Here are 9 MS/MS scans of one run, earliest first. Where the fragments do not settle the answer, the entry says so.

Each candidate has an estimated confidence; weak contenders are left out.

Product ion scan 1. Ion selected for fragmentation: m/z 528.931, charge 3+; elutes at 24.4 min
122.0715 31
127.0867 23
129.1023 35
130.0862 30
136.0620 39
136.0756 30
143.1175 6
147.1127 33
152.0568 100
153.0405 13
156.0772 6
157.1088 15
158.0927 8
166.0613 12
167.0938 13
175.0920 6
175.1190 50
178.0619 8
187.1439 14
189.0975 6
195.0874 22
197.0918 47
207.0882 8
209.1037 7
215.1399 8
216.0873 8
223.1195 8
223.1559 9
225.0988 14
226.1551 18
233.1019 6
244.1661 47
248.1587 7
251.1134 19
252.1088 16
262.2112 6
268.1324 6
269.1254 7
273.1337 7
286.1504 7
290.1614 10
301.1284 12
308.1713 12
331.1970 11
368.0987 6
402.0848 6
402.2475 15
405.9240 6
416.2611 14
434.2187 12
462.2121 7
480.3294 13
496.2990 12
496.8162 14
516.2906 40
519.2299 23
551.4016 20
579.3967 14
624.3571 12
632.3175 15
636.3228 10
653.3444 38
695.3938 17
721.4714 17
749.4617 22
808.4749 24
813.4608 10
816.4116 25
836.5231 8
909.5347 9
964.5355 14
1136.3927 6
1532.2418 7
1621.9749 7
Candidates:
1. VN[-17.0265]AGHGLHYHNVQR | 75%
Peak labels: Imm-Y at 136.08 | y1-H2O+ at 157.11 | y1-NH3+ at 158.09 | y1+ at 175.12 | b2+ at 197.09 | b6-H2O++ at 251.11 | internal GHG at 252.11 | b3+ at 268.13 | y2-NH3+ at 286.15 | internal HGL at 308.17 | y3+ at 402.25 | a5+ at 434.22 | b5+ at 462.21 | y4+ at 516.29 | b6+ at 519.23 | b7+ at 632.32 | y5-NH3+ at 636.32 | y5+ at 653.34 | y6+ at 816.41

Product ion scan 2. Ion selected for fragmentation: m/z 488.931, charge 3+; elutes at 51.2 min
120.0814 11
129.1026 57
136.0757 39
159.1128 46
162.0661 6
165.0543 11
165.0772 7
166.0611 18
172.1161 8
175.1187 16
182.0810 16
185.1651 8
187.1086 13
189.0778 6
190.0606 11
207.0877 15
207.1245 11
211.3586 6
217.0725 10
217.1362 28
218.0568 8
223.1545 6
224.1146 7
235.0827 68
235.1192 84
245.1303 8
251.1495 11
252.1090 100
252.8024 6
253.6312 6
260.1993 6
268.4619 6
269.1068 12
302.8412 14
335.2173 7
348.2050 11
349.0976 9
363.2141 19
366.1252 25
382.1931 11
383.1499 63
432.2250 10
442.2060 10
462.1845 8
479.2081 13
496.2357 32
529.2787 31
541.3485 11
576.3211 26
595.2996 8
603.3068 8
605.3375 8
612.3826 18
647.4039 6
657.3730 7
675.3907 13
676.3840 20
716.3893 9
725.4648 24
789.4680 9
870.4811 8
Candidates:
1. NHMLVGGVKPHLY | 99%
Formula: C67H105N19O16S | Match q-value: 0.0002 | Source protein: Dihydroorotase (pyrC, B4EYX5) | Cleavage: one end was not made by the enzyme
Peak labels: Imm-Y at 136.08 | y1+ at 182.08 | a2+ at 224.11 | b2-NH3+ at 235.08 | b2+ at 252.11 | internal PHL at 348.21 | internal KPH at 363.21 | b3-NH3+ at 366.13 | internal HML at 382.19 | b3+ at 383.15 | y3+ at 432.23 | b4-NH3+ at 479.21 | b4+ at 496.24 | y4+ at 529.28 | b5+ at 595.30 | y5+ at 657.37 | y8+ at 870.48

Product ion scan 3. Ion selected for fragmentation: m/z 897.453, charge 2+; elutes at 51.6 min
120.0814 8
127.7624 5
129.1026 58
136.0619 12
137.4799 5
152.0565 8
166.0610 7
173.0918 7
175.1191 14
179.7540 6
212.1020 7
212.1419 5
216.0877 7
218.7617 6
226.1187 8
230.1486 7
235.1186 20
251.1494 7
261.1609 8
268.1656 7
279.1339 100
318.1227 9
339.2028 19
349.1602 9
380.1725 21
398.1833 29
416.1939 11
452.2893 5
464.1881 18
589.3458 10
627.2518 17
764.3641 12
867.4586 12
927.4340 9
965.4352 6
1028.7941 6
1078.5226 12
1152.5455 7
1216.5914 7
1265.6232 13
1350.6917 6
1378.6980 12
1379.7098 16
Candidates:
1. ATKPNHDYPAGLIHPY | 85%
Formula: C83H120N22O23 | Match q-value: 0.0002 | Source protein: site-specific DNA-methyltransferase (adenine-specific) (PMI3142, B4F0V5) | Cleavage: one end was not made by the enzyme
Peak labels: b2+ at 173.09 | internal PAG at 226.12 | y2+ at 279.13 | internal PAGL at 339.20 | internal PNH at 349.16 | y3-H2O+ at 398.18 | y3+ at 416.19 | internal PAGLI at 452.29 | internal PNHD at 464.19 | internal PAGLIH at 589.35 | internal PNHDY at 627.25 | b7+ at 764.36 | y8+ at 867.46 | b8+ at 927.43 | b11+ at 1152.55 | b12+ at 1265.62 | b13+ at 1378.70 | b13+ isotope at 1379.71

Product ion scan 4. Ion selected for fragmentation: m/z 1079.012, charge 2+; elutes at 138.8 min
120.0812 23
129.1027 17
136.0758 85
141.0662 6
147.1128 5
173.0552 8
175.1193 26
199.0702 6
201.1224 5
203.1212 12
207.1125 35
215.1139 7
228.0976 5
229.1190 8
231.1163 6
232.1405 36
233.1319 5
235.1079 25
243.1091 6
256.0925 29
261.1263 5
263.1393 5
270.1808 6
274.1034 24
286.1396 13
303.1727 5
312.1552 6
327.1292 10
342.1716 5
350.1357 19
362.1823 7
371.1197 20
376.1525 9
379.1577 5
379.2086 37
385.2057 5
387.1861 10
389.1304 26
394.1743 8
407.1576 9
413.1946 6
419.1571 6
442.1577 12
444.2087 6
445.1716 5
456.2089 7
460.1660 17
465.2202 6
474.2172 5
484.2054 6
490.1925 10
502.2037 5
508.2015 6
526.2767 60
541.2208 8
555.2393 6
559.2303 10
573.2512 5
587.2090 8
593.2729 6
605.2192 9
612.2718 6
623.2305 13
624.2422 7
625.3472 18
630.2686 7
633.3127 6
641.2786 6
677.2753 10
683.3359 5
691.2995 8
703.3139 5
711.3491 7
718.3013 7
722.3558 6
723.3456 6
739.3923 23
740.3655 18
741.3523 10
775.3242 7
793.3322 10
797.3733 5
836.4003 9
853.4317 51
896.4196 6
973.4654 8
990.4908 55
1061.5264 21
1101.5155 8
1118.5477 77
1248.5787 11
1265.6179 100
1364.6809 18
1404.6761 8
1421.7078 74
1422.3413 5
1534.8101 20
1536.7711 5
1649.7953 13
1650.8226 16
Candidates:
1. YADGTDLGVFGAHNNVFFGR | 99%
Formula: C98H137N27O29 | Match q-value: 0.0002 | Source protein: NADH-quinone oxidoreductase (nuoG, B4EZC5) | Cleavage: one end was not made by the enzyme
Peak labels: Imm-F at 120.08 | Imm-Y at 136.08 | internal DG at 173.06 | y1+ at 175.12 | internal DL-CO at 201.12 | a2+ at 207.11 | y2-NH3+ at 215.11 | internal DL at 229.12 | y2+ at 232.14 | b2+ at 235.11 | internal DGT-H2O at 256.09 | internal LGV at 270.18 | internal DGT at 274.10 | internal DLG at 286.14 | b3+ at 350.14 | y3-NH3+ at 362.18 | y3+ at 379.21 | internal DLGV at 385.21 | internal GTDL at 387.19 | internal DGTD at 389.13 | b4+ at 407.16 | internal FGAH at 413.19 | internal HNNV at 465.22 | b5-H2O+ at 490.19 | b5+ at 508.20 | y4+ at 526.28 | b6-H2O+ at 605.22 | b6+ at 623.23 | y5+ at 625.35 | y11++ at 633.31 | b7-H2O+ at 718.30 | y6-NH3+ at 722.36 | y6+ at 739.39 | b8-H2O+ at 775.32 | b8+ at 793.33 | y7-NH3+ at 836.40 | y7+ at 853.43 | y8-NH3+ at 973.47 | y8+ at 990.49 | y9+ at 1061.53 | y10-NH3+ at 1101.52 | y10+ at 1118.55 | y11+ at 1265.62 | y12+ at 1364.68 | y13-NH3+ at 1404.68 | y13+ at 1421.71

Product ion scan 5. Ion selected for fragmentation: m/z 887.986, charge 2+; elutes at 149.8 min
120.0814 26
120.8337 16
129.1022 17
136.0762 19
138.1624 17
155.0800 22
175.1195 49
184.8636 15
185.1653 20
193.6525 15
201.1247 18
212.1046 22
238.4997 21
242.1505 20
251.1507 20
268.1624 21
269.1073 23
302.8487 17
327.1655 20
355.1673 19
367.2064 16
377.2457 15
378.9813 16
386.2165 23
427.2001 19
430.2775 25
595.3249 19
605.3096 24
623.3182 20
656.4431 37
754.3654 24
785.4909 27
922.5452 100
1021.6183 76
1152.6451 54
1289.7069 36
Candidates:
1. LN[+0.9840]GSIHMVHELIAALR | 90%
Formula: C78H131N23O22S | Source protein: Triosephosphate isomerase (tpiA, B4F161)
Peak labels: y1+ at 175.12 | a2+ at 201.12 | internal IH at 251.15 | internal HM at 269.11 | b4-H2O+ at 355.17 | y4+ at 430.28 | a6+ at 595.32 | b6-H2O+ at 605.31 | b6+ at 623.32 | y6+ at 656.44 | b7+ at 754.37 | y7+ at 785.49 | y8+ at 922.55 | y9+ at 1021.62 | y10+ at 1152.65 | y11+ at 1289.71

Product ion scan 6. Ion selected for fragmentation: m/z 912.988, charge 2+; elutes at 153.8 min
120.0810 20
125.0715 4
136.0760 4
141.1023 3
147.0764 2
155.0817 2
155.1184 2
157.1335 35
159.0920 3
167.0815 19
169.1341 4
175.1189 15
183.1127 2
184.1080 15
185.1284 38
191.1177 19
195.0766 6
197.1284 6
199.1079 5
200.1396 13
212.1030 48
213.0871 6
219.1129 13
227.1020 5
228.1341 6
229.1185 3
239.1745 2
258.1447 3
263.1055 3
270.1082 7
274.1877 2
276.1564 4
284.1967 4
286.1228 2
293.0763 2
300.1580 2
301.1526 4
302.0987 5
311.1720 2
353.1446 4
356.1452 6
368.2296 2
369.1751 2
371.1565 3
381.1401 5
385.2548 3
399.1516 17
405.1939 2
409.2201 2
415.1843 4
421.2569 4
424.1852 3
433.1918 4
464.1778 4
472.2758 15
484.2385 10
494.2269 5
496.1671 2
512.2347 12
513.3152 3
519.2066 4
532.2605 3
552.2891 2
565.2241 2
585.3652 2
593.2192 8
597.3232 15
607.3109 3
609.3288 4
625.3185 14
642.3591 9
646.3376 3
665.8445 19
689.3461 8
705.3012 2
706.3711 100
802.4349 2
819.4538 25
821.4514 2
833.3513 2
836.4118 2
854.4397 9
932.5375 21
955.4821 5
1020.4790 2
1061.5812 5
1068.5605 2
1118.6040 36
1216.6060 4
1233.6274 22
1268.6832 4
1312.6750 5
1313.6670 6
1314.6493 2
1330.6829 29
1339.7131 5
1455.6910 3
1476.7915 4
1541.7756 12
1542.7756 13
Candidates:
1. AIVPNPN[+0.9840]GELLPGMFVR | 99%
Formula: C83H133N21O23S | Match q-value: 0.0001 | Source protein: Multidrug efflux protein (acrA, B4EU70)
Peak labels: Imm-F at 120.08 | internal PG at 155.08 | a2+ at 157.13 | internal VP-CO at 169.13 | y1+ at 175.12 | internal PN-CO at 184.11 | b2+ at 185.13 | internal VP at 197.13 | internal PN at 212.10 | internal PN[+0.9840] at 213.09 | internal PN[+0.9840]G at 270.11 | y2+ at 274.19 | b3+ at 284.20 | internal PGM at 286.12 | internal GEL at 300.16 | internal N[+0.9840]GE at 302.10 | internal VPN at 311.17 | internal PN[+0.9840]GE at 399.15 | internal N[+0.9840]GEL at 415.18 | y3+ at 421.26 | internal PNPN[+0.9840] at 424.19 | internal PGMF at 433.19 | internal PN[+0.9840]GEL at 512.23 | internal PGMFV at 532.26 | internal PN[+0.9840]GELL at 625.32 | y12++ at 665.84 | y6-NH3+ at 689.35 | y6+ at 706.37 | y7-NH3+ at 802.43 | y7+ at 819.45 | y8+ at 932.54 | y9+ at 1061.58 | y10+ at 1118.60 | y11-NH3+ at 1216.61 | y11+ at 1233.63 | y12-H2O+ at 1312.68 | y12-NH3+ at 1313.67 | y12+ at 1330.68 | y14+ at 1541.78 | y14+ isotope at 1542.78

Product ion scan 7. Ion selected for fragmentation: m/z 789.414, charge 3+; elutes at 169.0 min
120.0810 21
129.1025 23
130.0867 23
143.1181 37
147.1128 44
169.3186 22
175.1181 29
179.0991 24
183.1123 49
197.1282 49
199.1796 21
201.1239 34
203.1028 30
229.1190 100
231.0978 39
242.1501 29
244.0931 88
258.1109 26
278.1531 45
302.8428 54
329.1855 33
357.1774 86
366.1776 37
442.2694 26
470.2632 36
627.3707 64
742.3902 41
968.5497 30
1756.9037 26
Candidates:
1. LDAGLLTEEQAQELIDHLVMK | 90%
Formula: C103H172N26O35S | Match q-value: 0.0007 | Source protein: Formate acetyltransferase (pflB, B4EV98) | Cleavage: one end was not made by the enzyme
Peak labels: y1-H2O+ at 129.10 | y1-NH3+ at 130.09 | y1+ at 147.11 | a2+ at 201.12 | internal TE-CO at 203.10 | b2+ at 229.12 | internal TE at 231.10 | internal AGL at 242.15 | internal DAG at 244.09 | internal EQ at 258.11 | y2+ at 278.15 | b4+ at 357.18 | internal IDH at 366.18 | a5+ at 442.27 | b5+ at 470.26 | y5+ at 627.37 | y6+ at 742.39 | y8+ at 968.55

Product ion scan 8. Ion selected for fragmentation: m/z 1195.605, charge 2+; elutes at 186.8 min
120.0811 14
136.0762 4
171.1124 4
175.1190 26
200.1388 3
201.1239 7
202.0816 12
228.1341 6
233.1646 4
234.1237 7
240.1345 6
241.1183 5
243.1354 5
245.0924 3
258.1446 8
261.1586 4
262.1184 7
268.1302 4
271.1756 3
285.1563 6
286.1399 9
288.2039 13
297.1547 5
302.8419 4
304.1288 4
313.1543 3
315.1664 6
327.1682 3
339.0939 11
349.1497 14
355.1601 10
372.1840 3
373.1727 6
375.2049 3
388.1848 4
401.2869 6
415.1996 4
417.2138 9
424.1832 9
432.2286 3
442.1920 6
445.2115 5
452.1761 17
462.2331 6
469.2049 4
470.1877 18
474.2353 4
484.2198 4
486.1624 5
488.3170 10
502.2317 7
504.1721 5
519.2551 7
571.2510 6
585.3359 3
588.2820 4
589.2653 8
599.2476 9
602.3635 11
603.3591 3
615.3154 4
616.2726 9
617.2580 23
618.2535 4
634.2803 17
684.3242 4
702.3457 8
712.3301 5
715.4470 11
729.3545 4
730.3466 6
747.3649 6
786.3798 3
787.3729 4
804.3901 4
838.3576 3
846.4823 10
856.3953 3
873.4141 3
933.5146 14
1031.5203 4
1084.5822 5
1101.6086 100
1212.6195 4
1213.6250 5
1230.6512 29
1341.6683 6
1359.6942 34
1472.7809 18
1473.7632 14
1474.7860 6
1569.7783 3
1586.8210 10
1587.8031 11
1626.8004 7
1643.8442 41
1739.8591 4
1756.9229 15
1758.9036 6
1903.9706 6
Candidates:
1. N[+0.9840]GLSNFLGNLEEPASMLNSILR | 80%
Peak labels: Imm-F at 120.08 | internal GL at 171.11 | y1+ at 175.12 | internal NL-CO at 200.14 | internal LS at 201.12 | internal SN at 202.08 | internal NL at 228.13 | internal FL-CO at 233.16 | internal NF-CO at 234.12 | internal LE at 243.14 | a3+ at 258.14 | internal FL at 261.16 | internal NF at 262.12 | b3-H2O+ at 268.13 | y2-NH3+ at 271.18 | internal LGN at 285.16 | b3+ at 286.14 | y2+ at 288.20 | internal LSN-H2O at 297.15 | internal LSN at 315.17 | internal SNF at 349.15 | b4-H2O+ at 355.16 | b4+ at 373.17 | internal NFL at 375.20 | y3+ at 401.29 | internal LSNF at 462.23 | b5-H2O+ at 469.20 | b5-NH3+ at 470.19 | y4+ at 488.32 | y5-NH3+ at 585.34 | y5+ at 602.36 | b6-H2O+ at 616.27 | b6-NH3+ at 617.26 | b6+ at 634.28 | y6+ at 715.45 | b7-H2O+ at 729.35 | b7-NH3+ at 730.35 | b7+ at 747.36 | b8-H2O+ at 786.38 | b8-NH3+ at 787.37 | b8+ at 804.39 | y7+ at 846.48 | y8+ at 933.51 | b10+ at 1031.52 | y10-NH3+ at 1084.58 | y10+ at 1101.61 | y11-NH3+ at 1213.63 | y11+ at 1230.65 | y12-H2O+ at 1341.67 | y12+ at 1359.69 | y13+ at 1472.78 | y14-NH3+ at 1569.78 | y14+ at 1586.82 | y15-NH3+ at 1626.80 | y15+ at 1643.84 | y16+ at 1756.92

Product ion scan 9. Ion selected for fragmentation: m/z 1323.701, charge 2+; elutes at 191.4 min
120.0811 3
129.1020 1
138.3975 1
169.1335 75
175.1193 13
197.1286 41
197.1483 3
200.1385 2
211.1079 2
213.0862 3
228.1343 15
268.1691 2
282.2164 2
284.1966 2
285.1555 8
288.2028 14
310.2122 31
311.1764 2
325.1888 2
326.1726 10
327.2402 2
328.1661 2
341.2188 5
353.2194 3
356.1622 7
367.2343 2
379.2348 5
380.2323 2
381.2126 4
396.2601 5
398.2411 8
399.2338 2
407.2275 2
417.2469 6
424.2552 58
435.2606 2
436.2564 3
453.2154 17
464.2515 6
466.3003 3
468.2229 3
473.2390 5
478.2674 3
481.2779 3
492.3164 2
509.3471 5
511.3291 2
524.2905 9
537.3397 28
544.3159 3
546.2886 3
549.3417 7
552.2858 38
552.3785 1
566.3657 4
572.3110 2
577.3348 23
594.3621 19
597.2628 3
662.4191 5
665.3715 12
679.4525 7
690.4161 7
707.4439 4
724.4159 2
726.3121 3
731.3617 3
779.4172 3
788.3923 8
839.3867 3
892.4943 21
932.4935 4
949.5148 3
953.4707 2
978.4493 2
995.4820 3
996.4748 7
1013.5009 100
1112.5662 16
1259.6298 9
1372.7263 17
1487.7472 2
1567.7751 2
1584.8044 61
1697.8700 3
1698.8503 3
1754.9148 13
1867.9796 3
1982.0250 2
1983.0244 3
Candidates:
1. C[+39.9949]LVPVLNLGLPDLFVPQGGQEEIR | 70%
Peak labels: Imm-F at 120.08 | internal VP-CO at 169.13 | y1+ at 175.12 | internal VP at 197.13 | internal LN-CO at 200.14 | internal PD at 213.09 | internal LN at 228.13 | internal LGL at 284.20 | internal NLG at 285.16 | y2+ at 288.20 | internal LVP at 310.21 | internal VPQ at 325.19 | internal LPD at 326.17 | a3+ at 328.17 | internal LNL at 341.22 | b3+ at 356.16 | internal LNLG at 398.24 | y3-H2O+ at 399.23 | y3+ at 417.25 | internal PVLN at 424.26 | b4+ at 453.22 | internal PQGGQ at 468.22 | internal PDLF at 473.24 | a5+ at 524.29 | internal PVLNL at 537.34 | y4+ at 546.29 | b5+ at 552.29 | internal PDLFV at 572.31 | internal PVLNLG at 594.36 | internal PQGGQE at 597.26 | b6+ at 665.37 | y6+ at 731.36 | b7+ at 779.42 | y7+ at 788.39 | b8+ at 892.49 | b9-NH3+ at 932.49 | b9+ at 949.51 | y9-H2O+ at 995.48 | y9-NH3+ at 996.47 | y9+ at 1013.50 | y10+ at 1112.57 | y11+ at 1259.63 | y12+ at 1372.73 | y13+ at 1487.75 | y14-NH3+ at 1567.78 | y14+ at 1584.80 | y15+ at 1697.87 | y16+ at 1754.91 | y17+ at 1867.98 | y18+ at 1982.03 | y18+ isotope at 1983.02

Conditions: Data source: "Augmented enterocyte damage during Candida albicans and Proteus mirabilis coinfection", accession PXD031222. Species in the dataset: Candida albicans and Proteus mirabilis HI4320. Conditions of this sample: strain: HI4320; medium: KBM cell culture medium; treatment: none (unconditioned medium); time: 5 h. Proteolysis: trypsin. The experiment used Q Exactive HF as its mass spectrometer.